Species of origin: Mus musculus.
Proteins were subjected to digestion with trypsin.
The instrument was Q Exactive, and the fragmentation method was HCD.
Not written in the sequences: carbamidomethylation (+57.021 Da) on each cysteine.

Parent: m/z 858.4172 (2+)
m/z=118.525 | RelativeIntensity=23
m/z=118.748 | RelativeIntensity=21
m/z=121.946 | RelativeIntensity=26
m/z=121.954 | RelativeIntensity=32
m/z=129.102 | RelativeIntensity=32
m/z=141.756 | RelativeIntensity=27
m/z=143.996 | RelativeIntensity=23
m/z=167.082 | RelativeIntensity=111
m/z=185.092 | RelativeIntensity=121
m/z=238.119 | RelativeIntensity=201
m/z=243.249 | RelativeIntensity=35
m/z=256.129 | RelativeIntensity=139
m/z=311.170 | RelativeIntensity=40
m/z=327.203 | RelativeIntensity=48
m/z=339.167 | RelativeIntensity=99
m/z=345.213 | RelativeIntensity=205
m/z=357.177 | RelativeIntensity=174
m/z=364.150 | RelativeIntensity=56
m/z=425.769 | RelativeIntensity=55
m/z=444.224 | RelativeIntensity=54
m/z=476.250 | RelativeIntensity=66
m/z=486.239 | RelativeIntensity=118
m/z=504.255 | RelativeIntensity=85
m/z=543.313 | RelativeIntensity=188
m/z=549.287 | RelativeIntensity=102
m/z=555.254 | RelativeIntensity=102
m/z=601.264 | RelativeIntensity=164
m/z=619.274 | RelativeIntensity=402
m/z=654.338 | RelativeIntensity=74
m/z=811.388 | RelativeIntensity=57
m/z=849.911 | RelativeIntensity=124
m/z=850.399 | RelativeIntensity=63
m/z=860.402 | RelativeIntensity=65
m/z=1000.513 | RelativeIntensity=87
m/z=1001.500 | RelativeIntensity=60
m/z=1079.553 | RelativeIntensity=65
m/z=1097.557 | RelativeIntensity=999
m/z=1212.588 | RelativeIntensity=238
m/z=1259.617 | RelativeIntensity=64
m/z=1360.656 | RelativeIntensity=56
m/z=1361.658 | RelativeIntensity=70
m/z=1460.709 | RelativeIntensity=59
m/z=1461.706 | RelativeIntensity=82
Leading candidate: PSATFDPGSGQQPTPTK 99%
PTMs: none
Formula: C74H114N20O27
Calculated monoisotopic mass: 1714.8162 Da
Bonds covered: 8 of 16
From protein: Zinc finger protein castor homolog 1 (Casz1, Q9CWL2)
Location: 888-904
Species: Mus musculus
Precursor neutral mass: 1714.820 Da
Residues the ladder does not order: P1-S2, G8-Q12, P13-T14, P15-K17
Assignments:
m/z=118.525 | RelativeIntensity=23 | id=unknown
m/z=118.748 | RelativeIntensity=21 | id=unknown
m/z=121.946 | RelativeIntensity=26 | id=unknown
m/z=121.954 | RelativeIntensity=32 | id=unknown
m/z=129.102 | RelativeIntensity=32 | id=y1-H2O
m/z=141.756 | RelativeIntensity=27 | id=unknown
m/z=143.996 | RelativeIntensity=23 | id=unknown
m/z=167.082 | RelativeIntensity=111 | id=b2-H2O
m/z=185.092 | RelativeIntensity=121 | id=b2
m/z=238.119 | RelativeIntensity=201 | id=b3-H2O
m/z=243.249 | RelativeIntensity=35 | id=unknown
m/z=256.129 | RelativeIntensity=139 | id=b3
m/z=311.170 | RelativeIntensity=40 | id=unknown
m/z=327.203 | RelativeIntensity=48 | id=y3-H2O
m/z=339.167 | RelativeIntensity=99 | id=b4-H2O
m/z=345.213 | RelativeIntensity=205 | id=y3
m/z=357.177 | RelativeIntensity=174 | id=b4
m/z=364.150 | RelativeIntensity=56 | id=int. TFD
m/z=425.769 | RelativeIntensity=55 | id=unknown
m/z=444.224 | RelativeIntensity=54 | id=unknown
m/z=476.250 | RelativeIntensity=66 | id=unknown
m/z=486.239 | RelativeIntensity=118 | id=b5-H2O
m/z=504.255 | RelativeIntensity=85 | id=unknown
m/z=543.313 | RelativeIntensity=188 | id=y5
m/z=549.287 | RelativeIntensity=102 | id=y11++
m/z=555.254 | RelativeIntensity=102 | id=int. PGSGQQ
m/z=601.264 | RelativeIntensity=164 | id=b6-H2O
m/z=619.274 | RelativeIntensity=402 | id=b6
m/z=654.338 | RelativeIntensity=74 | id=y6-NH3
m/z=811.388 | RelativeIntensity=57 | id=unknown
m/z=849.911 | RelativeIntensity=124 | id=parent-NH3++
m/z=850.399 | RelativeIntensity=63 | id=unknown
m/z=860.402 | RelativeIntensity=65 | id=unknown
m/z=1000.513 | RelativeIntensity=87 | id=y10
m/z=1001.500 | RelativeIntensity=60 | id=unknown
m/z=1079.553 | RelativeIntensity=65 | id=y11-H2O
m/z=1097.557 | RelativeIntensity=999 | id=y11
m/z=1212.588 | RelativeIntensity=238 | id=y12
m/z=1259.617 | RelativeIntensity=64 | id=unknown
m/z=1360.656 | RelativeIntensity=56 | id=unknown
m/z=1361.658 | RelativeIntensity=70 | id=unknown
m/z=1460.709 | RelativeIntensity=59 | id=y14
m/z=1461.706 | RelativeIntensity=82 | id=y14 isotope